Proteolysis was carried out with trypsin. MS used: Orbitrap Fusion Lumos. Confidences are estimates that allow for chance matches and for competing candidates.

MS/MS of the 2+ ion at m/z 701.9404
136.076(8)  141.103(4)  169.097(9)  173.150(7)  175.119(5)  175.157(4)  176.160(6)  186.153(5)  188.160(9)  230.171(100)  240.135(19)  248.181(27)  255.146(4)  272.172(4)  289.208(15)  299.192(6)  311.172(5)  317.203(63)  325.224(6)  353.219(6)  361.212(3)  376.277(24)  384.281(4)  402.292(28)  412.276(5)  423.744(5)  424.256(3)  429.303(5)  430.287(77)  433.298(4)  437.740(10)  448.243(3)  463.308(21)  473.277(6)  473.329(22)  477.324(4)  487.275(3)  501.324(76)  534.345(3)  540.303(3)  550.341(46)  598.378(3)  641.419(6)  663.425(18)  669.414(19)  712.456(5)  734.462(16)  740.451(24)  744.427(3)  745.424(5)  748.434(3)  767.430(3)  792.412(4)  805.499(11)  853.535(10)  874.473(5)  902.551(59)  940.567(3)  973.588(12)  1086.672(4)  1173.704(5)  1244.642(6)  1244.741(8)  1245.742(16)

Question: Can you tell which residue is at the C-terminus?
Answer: K (lysine).

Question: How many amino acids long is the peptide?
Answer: 10 residues.

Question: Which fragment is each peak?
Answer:
141.103  int(AP-CO)
169.097  int(AP)
230.171  whole tag
240.135  int(APA)
289.208  a1
311.172  int(APAA)
317.203  b1
353.219  int(LAPA)
376.277  y1
402.292  a2
412.276  b2-H2O
430.287  b2
463.308  y2
473.329  a3
501.324  b3
550.341  y3
598.378  b4
641.419  a5
663.425  y4
669.414  b5
712.456  a6
734.462  y5
740.451  b6
805.499  y6
853.535  b7
902.551  y7
940.567  b8
973.588  y8
1086.672  y9

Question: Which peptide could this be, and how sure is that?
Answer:
  [+229.1629]-SLAPAAISSK[+229.1629] (prob. 0.99)

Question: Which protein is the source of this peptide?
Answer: Protein bassoon (Bsn, O88737), residues 3356 to 3365.

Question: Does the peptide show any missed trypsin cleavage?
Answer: No, none.